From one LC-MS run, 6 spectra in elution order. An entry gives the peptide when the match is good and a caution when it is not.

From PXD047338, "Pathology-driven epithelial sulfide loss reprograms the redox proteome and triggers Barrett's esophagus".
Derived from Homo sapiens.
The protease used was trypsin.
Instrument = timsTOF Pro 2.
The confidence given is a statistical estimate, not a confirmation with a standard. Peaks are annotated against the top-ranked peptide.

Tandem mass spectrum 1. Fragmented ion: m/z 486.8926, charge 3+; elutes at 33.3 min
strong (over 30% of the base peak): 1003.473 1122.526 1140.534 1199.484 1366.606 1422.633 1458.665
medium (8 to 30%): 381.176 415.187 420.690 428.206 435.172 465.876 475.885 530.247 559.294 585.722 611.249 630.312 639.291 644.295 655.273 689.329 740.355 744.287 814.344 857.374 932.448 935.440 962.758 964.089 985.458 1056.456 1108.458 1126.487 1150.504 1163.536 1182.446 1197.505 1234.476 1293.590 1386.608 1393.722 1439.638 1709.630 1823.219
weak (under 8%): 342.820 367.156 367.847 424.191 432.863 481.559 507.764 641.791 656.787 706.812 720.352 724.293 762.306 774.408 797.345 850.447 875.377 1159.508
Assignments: 932.45 y(7)+, 1003.47 y(8)+, 1140.53 y(9)+, 644.30 y(10)++, 1199.48 b(10)+, 656.79 b(11)++, 985.46 y(8)-H2O+, 1122.53 y(9)-H2O+, 1182.45 b(10)-NH3+, 1458.67 precursor+
Best hit: GNFHAVYRDDLK + an aluminium ion in place of three protons (+23.958 Da) (site open)
Confidence: strong, 90%
Other possibilities: none close
Organism: Homo sapiens

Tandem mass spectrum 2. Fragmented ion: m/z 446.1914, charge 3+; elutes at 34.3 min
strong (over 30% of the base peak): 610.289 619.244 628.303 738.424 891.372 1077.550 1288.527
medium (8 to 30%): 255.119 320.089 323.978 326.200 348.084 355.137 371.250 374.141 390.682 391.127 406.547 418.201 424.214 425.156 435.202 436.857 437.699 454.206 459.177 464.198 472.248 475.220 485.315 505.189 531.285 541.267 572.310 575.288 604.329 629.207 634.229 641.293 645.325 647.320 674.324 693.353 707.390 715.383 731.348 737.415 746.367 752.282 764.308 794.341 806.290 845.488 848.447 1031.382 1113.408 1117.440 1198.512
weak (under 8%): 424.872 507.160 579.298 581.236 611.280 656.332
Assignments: 418.20 y(3)+, 531.29 y(4)+, 645.33 y(5)+, 348.08 b(3)+, 628.30 y(5)-NH3+, 1031.38 b(9)-NH3+, 320.09 a(3)+
Best hit: HGESAWNLENR plus an aluminium ion in place of three protons (+23.958 Da), site not determined
Confidence: very weak, 35%
Other possibilities: none close

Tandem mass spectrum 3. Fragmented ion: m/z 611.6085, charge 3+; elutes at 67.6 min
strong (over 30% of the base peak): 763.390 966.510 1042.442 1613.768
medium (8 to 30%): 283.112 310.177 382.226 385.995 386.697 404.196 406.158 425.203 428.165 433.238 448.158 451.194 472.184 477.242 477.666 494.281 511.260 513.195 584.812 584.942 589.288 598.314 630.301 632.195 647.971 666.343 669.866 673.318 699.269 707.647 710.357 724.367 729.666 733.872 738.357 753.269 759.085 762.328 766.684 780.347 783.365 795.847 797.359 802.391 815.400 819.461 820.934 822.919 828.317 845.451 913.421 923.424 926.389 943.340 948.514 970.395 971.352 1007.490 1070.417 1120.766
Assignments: 310.18 y(2)+, 425.20 y(3)+, 666.34 y(6)+, 763.39 y(7)+, 971.35 b(9)+, 1070.42 b(10)+, 845.45 y(8)-NH3+
Best hit: M[Oxidation]APYQGPDAVPGALDYK and an aluminium ion in place of three protons (+23.958 Da), position not fixed by the fragments
Confidence: very weak, 25%
Other possibilities: MAPYQGP[Oxidation]DAVPGALDYK + an aluminium ion in place of three protons (+23.958 Da) (site open) - very weak, 5%; MAP[Oxidation]YQGPDAVPGALDYK with an aluminium ion in place of three protons (+23.958 Da); the site is not settled - very weak, 5%
The fragments leave the site open.

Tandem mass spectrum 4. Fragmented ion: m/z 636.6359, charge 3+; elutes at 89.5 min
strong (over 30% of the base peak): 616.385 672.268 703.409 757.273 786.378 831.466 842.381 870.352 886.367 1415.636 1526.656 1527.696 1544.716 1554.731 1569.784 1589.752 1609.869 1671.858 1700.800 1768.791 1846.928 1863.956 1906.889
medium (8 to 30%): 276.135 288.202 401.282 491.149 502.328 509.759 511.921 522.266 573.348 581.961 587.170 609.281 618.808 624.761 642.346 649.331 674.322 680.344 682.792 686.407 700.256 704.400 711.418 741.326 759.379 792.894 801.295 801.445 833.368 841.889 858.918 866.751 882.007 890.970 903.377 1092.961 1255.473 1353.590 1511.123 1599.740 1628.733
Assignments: 288.20 y(2)+, 401.28 y(3)+, 502.33 y(4)+, 616.39 y(5)+, 703.41 y(6)+, 831.47 y(7)+, 276.14 b(2)+, 587.17 b(5)+, 700.26 b(6)+, 801.30 b(7)+
Best hit: FQDGDLTLYQSNTILR with an aluminium ion in place of three protons (+23.958 Da); the site is not settled
Confidence: strong, 90%
Other possibilities: none close
Organism: Homo sapiens

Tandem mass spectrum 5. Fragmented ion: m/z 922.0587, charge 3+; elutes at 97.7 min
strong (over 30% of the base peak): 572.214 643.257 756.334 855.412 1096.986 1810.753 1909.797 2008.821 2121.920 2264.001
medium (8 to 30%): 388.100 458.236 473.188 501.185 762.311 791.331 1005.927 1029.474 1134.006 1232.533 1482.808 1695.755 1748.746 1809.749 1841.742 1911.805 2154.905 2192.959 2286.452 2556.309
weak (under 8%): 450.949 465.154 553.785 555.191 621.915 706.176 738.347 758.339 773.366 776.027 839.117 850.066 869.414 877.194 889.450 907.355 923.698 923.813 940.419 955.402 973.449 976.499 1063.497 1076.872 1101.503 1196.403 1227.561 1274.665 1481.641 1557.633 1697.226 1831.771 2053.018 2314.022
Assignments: none made
Best hit: no confident match

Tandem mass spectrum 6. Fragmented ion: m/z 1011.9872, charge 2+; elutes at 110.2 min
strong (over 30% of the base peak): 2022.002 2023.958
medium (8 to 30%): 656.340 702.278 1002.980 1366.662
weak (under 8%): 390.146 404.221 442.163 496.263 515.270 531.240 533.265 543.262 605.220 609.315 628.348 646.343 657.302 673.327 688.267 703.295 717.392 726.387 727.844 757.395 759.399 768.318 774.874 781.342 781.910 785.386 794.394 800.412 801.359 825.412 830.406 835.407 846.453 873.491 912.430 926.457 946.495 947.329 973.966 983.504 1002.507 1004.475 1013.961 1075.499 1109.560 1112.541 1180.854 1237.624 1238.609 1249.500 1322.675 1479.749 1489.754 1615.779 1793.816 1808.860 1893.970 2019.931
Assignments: 404.22 y(4)+, 533.27 y(5)+, 646.34 y(6)+, 717.39 y(7)+, 946.50 y(9)+, 1109.56 y(10)+, 1237.62 y(11)+, 1366.66 y(12)+, 1479.75 y(13)+, 543.26 b(4)+, 656.34 b(5)+, 785.39 b(6)+, 1489.75 b(12)+, 628.35 y(6)-H2O+, 1002.51 precursor-H2O++, 1002.98 precursor-NH3++, 2022.00 precursor+
Best hit: IDQWLEQYTQAIETAGR isolated at M+1
Confidence: strong, 90%
Other possibilities: none close
Modifications: none; Organism: Homo sapiens